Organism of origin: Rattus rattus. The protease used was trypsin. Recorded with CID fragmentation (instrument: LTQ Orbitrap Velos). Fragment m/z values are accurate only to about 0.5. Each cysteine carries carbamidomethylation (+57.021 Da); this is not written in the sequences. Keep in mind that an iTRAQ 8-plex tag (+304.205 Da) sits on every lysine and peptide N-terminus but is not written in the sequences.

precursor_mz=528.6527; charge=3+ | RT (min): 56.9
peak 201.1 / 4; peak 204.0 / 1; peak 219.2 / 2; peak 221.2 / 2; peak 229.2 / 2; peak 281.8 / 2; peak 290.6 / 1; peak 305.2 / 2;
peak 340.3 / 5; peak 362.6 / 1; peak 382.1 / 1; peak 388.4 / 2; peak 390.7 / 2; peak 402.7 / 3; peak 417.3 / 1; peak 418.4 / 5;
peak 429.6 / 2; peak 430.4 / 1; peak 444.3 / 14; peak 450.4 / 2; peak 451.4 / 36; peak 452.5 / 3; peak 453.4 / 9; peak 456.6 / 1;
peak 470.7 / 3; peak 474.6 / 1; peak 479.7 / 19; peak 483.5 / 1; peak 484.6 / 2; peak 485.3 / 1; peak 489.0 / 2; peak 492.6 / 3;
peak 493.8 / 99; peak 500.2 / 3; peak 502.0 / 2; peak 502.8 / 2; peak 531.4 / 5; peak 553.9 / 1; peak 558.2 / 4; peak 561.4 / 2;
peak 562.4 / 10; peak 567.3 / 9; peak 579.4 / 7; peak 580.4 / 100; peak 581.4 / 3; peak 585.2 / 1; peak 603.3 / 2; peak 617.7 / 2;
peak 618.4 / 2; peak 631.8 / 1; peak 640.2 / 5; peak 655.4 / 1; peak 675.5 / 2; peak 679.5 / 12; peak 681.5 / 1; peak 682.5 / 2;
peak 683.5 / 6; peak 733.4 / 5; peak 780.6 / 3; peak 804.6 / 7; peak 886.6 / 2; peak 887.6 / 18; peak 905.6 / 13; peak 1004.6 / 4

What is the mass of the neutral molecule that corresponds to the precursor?
1582.936 Da, which is the difference m/z − 1.00728 multiplied by 3.

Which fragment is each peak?
| m/z | ion |
|---|---|
| 451.4 | y1 +K |
| 580.4 | y2 +E |
| 679.5 | y3 +V |
| 340.3 | y3^2 |
| 780.6 | y4 +T |
| 418.4 | b1 +L |
| 531.4 | b2 +L |
| 618.4 | b3 +S |
| 733.4 | b4 +D |
| 804.6 | b5 +A |
| 402.7 | b5^2 |
| 905.6 | b6 +T |
| 453.4 | b6^2 |
| 1004.6 | b7 +V |
| 567.3 | b8^2 +E |
| 562.4 | y2-H2O |
| 887.6 | b6-H2O |
| 444.3 | b6-H2O^2 |
| 493.8 | b7-H2O^2 |
| 452.5 | y1 iso1 |
| 581.4 | y2 iso1 |

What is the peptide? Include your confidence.
1. LLSDATVEK (99%)

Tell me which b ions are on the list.
b1, b2, b3, b4, b5, b6, b7 and b8.

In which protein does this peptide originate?
Similar to XAP-5 protein (Predicted), isoform CRA_a (Fam50a, A6KRQ9, Rattus norvegicus), residues 290 to 298.

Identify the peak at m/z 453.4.
It is b6^2 at m/z 453.4: the first 6 residues (LLSDAT), charge 2+.